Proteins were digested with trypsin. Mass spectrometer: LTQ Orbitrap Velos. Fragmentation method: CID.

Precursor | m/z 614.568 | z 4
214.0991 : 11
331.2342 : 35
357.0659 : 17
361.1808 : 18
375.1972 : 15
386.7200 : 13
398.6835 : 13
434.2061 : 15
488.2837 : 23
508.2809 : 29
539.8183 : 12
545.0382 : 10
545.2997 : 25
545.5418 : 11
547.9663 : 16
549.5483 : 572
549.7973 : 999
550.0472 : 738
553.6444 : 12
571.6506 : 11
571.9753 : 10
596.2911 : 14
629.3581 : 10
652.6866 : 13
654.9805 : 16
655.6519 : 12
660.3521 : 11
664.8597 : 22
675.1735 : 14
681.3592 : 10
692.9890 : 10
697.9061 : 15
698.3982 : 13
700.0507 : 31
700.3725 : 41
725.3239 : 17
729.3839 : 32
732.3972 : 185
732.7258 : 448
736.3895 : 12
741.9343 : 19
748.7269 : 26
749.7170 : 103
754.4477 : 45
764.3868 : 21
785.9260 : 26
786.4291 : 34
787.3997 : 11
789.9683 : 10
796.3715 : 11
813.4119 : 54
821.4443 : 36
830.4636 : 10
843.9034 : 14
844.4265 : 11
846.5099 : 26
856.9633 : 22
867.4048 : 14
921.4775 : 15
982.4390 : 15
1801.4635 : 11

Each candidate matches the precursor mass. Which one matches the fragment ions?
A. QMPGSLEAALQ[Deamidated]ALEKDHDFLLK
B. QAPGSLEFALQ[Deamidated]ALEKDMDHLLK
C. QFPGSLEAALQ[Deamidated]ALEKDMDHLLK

Which one? A, QMPGSLEAALQ[Deamidated]ALEKDHDFLLK.

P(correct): 0.98
Assigned peaks:
  386.7200 y6++
  508.2809 y8++
  547.9663 y14+++
  549.7973 y20++++
  550.0472 y20++++ M+1
  571.6506 y15+++
  596.2911 b6-H2O
  664.8597 y11++
  681.3592 y18+++
  700.3725 y19+++
  725.3239 b7-H2O
  729.3839 y12++
  732.7258 y20+++
  785.9260 y13++
  786.4291 y13++ M+1
  796.3715 b8-H2O
  821.4443 y14++
  856.9633 y15++
  867.4048 b9-H2O
  921.4775 y16++